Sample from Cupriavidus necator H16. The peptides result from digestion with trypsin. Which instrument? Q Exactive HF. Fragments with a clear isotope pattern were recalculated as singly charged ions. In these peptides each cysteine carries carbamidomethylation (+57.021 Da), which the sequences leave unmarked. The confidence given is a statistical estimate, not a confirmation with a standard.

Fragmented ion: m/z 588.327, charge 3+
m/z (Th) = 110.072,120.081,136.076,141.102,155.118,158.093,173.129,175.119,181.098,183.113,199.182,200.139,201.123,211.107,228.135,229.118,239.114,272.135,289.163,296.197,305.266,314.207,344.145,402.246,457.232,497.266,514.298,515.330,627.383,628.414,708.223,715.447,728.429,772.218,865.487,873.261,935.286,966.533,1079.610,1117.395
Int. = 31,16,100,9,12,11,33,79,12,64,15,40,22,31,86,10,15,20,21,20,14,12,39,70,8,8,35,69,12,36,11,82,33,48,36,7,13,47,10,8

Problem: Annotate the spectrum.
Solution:
  175.119 y1+
  514.298 y4+
  627.383 y5+
  728.429 y6+
  865.487 y7+
  966.533 y8+
  1079.610 y9+
  228.135 b2+
  158.093 y1-NH3+
  497.266 y4-NH3+
  211.107 b2-NH3+
  200.139 a2+
  344.145 int(IDD)
  457.232 int(IDDL)
  110.072 immonium H

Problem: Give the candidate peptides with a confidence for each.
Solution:
- LNIDDLITHTLPLER, near certain

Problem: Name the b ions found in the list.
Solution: b2.

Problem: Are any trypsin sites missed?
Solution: Missed cleavages: none.